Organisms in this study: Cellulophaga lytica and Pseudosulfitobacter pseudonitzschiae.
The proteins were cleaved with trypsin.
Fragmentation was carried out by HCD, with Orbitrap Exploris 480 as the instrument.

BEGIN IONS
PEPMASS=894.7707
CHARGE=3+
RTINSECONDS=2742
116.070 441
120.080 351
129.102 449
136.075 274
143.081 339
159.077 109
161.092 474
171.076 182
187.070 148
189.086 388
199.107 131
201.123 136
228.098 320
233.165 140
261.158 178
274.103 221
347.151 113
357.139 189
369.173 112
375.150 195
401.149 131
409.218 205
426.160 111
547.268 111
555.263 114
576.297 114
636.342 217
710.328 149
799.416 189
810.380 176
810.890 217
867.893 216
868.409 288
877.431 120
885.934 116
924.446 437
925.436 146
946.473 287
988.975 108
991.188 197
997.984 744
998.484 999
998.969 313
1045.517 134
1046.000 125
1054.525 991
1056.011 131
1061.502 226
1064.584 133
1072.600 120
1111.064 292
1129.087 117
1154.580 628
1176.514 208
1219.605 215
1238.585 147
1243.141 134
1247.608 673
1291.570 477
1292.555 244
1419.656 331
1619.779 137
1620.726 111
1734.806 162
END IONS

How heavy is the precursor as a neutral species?
The value is 2681.290 Da, the product of (m/z − 1.00728) and 3.

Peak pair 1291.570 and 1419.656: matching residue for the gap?
Between the peaks lies a gap of 128.086, matching lysine (K), for which the residue mass is 128.095.

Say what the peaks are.
imm F 120.08
imm Y 136.08
internal-TG 159.08
a2 161.09
b2-H2O 171.08
internal-GE 187.07
b2 189.09
internal-SI 201.12
b3-H2O 228.10
internal-LF-CO 233.17
internal-LF 261.16
internal-GES 274.10
b4-H2O 357.14
b4 375.15
y3 409.22
y5 636.34
y11++ 710.33
y6 799.42
y13++ 810.38
y14++ 867.89
y15++ 924.45
y7 946.47
y16-H2O++ 988.98
y16++ 997.98
y16++ M+1 998.48
b10-H2O 1045.52
y17-NH3++ 1046.00
y17++ 1054.53
y8 1061.50
y18++ 1111.06
y19++ 1154.58
y9 1176.51
y21-H2O++ 1238.59
y21++ 1247.61
y10 1291.57
y11 1419.66
y13 1619.78
y14 1734.81

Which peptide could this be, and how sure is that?
STGESILFIDSLKDDDFYNLYAR
Reliability: 0.99

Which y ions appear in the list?
y3, y5, y6, y7, y8, y9, y10, y11, y13, y14, y15, y16, y17, y18, y19 and y21.

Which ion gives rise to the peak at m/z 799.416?
You are looking at y6 at m/z 799.416, which corresponds to the last 6 residues (YNLYAR), charge 1+.

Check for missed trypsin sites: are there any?
1 (after K13).

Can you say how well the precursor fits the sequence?
The mass error is +1.6 ppm, as the calculated m/z is 894.7693.